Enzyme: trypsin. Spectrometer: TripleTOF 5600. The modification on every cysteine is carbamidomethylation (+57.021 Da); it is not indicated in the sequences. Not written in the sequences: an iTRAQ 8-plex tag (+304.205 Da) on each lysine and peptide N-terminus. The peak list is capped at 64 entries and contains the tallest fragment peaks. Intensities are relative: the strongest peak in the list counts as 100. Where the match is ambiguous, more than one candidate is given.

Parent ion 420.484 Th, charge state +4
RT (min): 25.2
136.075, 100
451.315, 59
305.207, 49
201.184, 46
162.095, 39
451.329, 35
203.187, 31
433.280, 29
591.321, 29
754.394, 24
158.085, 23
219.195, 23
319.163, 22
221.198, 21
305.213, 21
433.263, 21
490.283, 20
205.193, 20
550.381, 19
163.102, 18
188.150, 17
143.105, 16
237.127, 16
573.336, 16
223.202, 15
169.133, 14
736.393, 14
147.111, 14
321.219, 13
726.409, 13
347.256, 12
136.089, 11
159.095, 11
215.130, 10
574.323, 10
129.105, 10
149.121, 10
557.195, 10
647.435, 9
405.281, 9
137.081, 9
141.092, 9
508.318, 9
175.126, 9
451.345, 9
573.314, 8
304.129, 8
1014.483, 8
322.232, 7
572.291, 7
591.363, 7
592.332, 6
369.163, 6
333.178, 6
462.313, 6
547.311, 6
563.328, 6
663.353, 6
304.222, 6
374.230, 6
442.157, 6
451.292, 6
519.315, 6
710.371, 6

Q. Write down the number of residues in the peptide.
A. Number of residues: 9.

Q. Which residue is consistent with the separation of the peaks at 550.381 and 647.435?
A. gap=97.054; residue=proline (P); residue mass=97.053

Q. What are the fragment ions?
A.
m/z 451.315: y1
m/z 550.381: y2
m/z 647.435: y3
m/z 433.263: b1
m/z 490.283: b2
m/z 754.394: b4
m/z 573.336: b3-H2O
m/z 736.393: b4-H2O
m/z 1014.483: b6-H2O
m/z 405.281: a1
m/z 442.157: internal-YYD
m/z 136.075: immonium Y
m/z 305.207: intact tag

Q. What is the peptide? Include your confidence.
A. QGTYYDPVK
Confidence in the match: high

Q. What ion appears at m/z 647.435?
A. The peak at m/z 647.435 is y3: the last 3 residues (PVK), charge 1+.

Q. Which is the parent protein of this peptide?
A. Latent transforming growth factor beta binding protein 1 (LTBP1, A0ABI7WTN2), residues 1450 to 1458.